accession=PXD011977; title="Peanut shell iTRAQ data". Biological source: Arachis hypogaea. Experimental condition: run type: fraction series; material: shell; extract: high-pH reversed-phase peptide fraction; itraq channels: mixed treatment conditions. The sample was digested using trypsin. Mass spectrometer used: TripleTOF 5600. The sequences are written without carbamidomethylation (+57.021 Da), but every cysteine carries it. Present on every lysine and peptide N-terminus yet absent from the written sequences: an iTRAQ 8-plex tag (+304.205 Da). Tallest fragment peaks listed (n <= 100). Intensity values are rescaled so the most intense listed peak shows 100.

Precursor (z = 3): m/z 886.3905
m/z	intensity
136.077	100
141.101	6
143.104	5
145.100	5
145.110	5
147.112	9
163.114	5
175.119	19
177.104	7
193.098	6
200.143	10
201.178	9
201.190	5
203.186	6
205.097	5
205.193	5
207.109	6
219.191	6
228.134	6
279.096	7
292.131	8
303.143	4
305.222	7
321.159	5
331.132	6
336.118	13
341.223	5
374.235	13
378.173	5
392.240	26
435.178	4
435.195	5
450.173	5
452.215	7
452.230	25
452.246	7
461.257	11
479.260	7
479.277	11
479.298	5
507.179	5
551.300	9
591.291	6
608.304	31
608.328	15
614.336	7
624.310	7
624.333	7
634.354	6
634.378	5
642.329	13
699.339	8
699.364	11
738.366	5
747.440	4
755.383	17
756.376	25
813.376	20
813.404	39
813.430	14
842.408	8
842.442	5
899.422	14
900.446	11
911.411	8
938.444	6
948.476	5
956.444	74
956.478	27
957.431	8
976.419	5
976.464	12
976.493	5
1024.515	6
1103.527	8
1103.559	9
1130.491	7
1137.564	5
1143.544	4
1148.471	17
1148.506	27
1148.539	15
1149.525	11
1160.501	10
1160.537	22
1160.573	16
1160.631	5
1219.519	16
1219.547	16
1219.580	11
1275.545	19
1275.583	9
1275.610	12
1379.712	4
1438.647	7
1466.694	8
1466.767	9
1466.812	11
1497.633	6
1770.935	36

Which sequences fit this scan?
1. SSYGGGYGDAYDGFGGSFGVGGYR | 99%

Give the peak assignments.
136.077: imm. Y
175.119: y1
205.097: int GF
279.096: int YD
321.159: y2-NH3
336.118: int YGD
378.173: y3-NH3
392.240: b1
435.195: y4-NH3
452.230: y4
479.277: b2
551.300: y5
591.291: y6-NH3
608.304: y6
614.336: a3
624.333: b3-H2O
642.329: b3
699.364: b4
738.366: b5-H2O
755.383: y7
756.376: b5
813.404: b6
842.408: y8
899.422: y9
938.444: y10-H2O
956.444: y10
976.464: b7
1103.527: y11
1130.491: b9-H2O
1143.544: y12-NH3
1148.506: b9
1160.537: y12
1219.547: b10
1275.583: y13
1438.647: y14
1497.633: b12

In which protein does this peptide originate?
RRM domain-containing protein (Ahy_B05g074493, A0A444YZ31), residues 2558 to 2581; number of other genes with the same peptide: 1.

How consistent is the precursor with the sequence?
The calculated m/z comes out at 886.3997, for an error of -10.4 ppm.

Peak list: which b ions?
b1, b2, b3, b4, b5, b6, b7, b9, b10 and b12.

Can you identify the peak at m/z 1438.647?
Peak m/z 1438.647 -> y14: the last 14 residues (YDGFGGSFGVGGYR), charge 1+.